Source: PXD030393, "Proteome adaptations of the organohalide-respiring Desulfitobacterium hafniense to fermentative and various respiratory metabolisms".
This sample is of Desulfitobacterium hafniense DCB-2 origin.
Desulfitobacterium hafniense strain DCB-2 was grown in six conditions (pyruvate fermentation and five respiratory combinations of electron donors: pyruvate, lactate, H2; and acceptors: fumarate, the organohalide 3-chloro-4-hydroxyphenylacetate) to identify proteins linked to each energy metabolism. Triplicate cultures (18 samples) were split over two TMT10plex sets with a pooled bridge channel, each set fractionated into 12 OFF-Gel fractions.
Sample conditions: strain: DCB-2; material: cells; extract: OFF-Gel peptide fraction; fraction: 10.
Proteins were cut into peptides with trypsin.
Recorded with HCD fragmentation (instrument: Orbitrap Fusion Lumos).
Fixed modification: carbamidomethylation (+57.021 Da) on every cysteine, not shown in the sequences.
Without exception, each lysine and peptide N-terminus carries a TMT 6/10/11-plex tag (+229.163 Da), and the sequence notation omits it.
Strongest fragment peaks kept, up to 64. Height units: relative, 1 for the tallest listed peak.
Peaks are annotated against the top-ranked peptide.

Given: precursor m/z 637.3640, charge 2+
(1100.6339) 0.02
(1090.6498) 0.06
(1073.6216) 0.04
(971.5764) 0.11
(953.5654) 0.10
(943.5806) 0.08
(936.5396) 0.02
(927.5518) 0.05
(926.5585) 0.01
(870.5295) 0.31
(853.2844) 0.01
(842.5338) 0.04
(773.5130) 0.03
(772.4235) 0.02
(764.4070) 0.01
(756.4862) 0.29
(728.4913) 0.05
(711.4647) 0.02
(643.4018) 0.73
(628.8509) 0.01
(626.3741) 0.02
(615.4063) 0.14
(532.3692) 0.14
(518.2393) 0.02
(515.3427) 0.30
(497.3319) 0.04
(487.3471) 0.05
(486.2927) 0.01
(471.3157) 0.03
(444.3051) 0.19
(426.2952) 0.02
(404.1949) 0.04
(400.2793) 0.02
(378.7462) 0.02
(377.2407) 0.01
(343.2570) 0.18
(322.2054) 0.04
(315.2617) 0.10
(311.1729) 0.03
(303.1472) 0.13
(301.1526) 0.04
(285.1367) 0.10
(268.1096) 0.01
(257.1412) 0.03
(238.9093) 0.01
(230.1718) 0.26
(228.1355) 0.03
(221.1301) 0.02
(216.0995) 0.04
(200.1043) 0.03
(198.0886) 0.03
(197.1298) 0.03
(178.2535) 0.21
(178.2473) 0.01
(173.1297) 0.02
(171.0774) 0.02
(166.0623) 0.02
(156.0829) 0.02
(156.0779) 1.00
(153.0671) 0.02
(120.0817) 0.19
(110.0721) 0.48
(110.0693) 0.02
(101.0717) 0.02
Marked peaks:
- 101.0717: imm Q
- 110.0721: imm H
- 120.0817: imm F
- 156.0779: y1
- 198.0886: int(NT-18)
- 200.1043: int(AQ)
- 216.0995: int(NT)
- 228.1355: int(LN)
- 230.1718: whole tag
- 285.1367: y2-18
- 301.1526: int(TAQ)
- 303.1472: y2
- 315.2617: a1
- 343.2570: b1
- 404.1949: y3
- 426.2952: b2-18
- 444.3051: b2
- 487.3471: a3
- 497.3319: b3-18
- 515.3427: b3
- 518.2393: y4
- 615.4063: a4
- 626.3741: b4-17
- 628.8509: p-17^2
- 643.4018: b4
- 728.4913: a5
- 756.4862: b5
- 842.5338: a6
- 870.5295: b6
- 943.5806: a7
- 953.5654: b7-18
- 971.5764: b7
- 1100.6339: b8-18
Sequence: ITAQLNTFH
Match confidence: 0.99
Modifications: only the fixed ones; Molecular formula: C55[13C]4H93N14[15N]O16; Mass error: +8.3 ppm; Matched intensity: 84%; Backbone bonds with an ion: 8 of 8; Organism: Desulfitobacterium hafniense; Observed mass: 1272.713 Da; Peptide ends: one end was not made by the enzyme; Stretches of unproven order: none